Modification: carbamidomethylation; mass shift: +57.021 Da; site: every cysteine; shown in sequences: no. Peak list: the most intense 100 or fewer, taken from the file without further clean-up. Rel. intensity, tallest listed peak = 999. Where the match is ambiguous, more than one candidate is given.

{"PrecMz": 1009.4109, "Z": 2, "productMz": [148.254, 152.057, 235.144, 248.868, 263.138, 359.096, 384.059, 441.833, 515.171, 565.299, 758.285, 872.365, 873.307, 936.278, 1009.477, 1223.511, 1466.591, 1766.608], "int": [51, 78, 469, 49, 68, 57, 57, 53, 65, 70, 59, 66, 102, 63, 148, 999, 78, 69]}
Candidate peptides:
- YVSDSDGAPSDEDDVDFGK [tentative]
Interpreted peaks: y11 (1223.511) | a2 (235.144) | y14 (1466.591) | y5 (565.299) | b2 (263.138)

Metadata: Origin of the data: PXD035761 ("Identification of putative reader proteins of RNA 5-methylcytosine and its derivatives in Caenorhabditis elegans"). The sample was sourced from Caenorhabditis elegans. Sample conditions: material: whole worm lysate, RNA bait pulldown; time: gravid adult; medium: NGM plates with E. coli HB101. Peptides were produced with trypsin as the protease. Data were collected on Q Exactive. Charge deconvolution was applied to those fragments whose charge was readable.